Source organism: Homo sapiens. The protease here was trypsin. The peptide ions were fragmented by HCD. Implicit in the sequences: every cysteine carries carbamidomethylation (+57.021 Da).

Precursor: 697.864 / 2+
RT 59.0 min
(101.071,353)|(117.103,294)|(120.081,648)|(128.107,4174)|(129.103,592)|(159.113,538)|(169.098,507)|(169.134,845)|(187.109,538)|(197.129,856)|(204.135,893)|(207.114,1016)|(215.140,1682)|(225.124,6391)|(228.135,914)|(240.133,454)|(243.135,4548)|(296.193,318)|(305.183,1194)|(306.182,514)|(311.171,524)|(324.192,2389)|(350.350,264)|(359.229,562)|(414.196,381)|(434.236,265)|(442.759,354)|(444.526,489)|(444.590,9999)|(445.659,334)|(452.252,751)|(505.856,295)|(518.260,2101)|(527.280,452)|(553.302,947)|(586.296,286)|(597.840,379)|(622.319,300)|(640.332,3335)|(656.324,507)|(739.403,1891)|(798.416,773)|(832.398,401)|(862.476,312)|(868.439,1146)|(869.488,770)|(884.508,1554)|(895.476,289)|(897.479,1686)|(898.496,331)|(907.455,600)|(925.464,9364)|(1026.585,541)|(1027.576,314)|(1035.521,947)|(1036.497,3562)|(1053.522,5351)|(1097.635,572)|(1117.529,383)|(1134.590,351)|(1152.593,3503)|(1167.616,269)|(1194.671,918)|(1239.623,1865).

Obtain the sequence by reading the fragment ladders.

The precursor ion at m/z 697.864 carries charge 2+, so its neutral mass is 1393.713 Da.

Series: y; read from: C-terminus; start: water plus a proton (19.018):
y2 204.135: +185.117 = perhaps G + K (order unknown)
y3 305.183: +101.048 = T
y4 452.252: +147.069 = F
y5 553.302: +101.050 = T
y6 640.332: +87.030 = S
y7 739.403: +99.071 = V
y8 868.439: +129.036 = E
y9 925.464: +57.025 = G
y10 1053.522: +128.058 = Q
y11 1152.593: +99.071 = V
y12 1239.623: +87.030 = S
Delta mass, final y ion to intact peptide (MH+): 155.10 = L/I with the terminal +42.01

b series, N-terminal end first, starting from the mass of a proton (1.007):
b2 243.135: +242.128 = perhaps E + L/I, or K + N (order unknown)
b? 527.280: +284.145 = perhaps F + H, or Q + R (order unknown)
b? 656.324: +129.044 = E

What the steps support is [Acetyl]-LSVQGEVSTFT[185.117 Da]; they leave the rest open. L = Leu or Ile.

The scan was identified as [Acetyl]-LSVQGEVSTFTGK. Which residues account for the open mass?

The gap of 185.117 is GK, calculated 185.116.
Total: 1393.709 Da calculated, 1393.713 Da from the precursor.

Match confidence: 99%
Ions assigned:
mz,ion
204.135,y_2
305.183,y_3
452.252,y_4
553.302,y_5
640.332,y_6
739.403,y_7
868.439,y_8
925.464,y_9
1053.522,y_10
1152.593,y_11
1239.623,y_12
243.135,b_2
527.280,b_5
656.324,b_6
129.103,y_1-H2O
187.109,y_2-NH3
434.236,y_4-H2O
622.319,y_6-H2O
907.455,y_9-H2O
1035.521,y_10-H2O
1036.497,y_10-NH3
518.260,y_10-H2O^2+
1134.590,y_11-H2O
225.124,b_2-H2O
324.192,b_3-H2O
128.107,a_1
215.140,a_2
228.135,int VQ
414.196,int VQGE
101.071,immonium Q
120.081,immonium F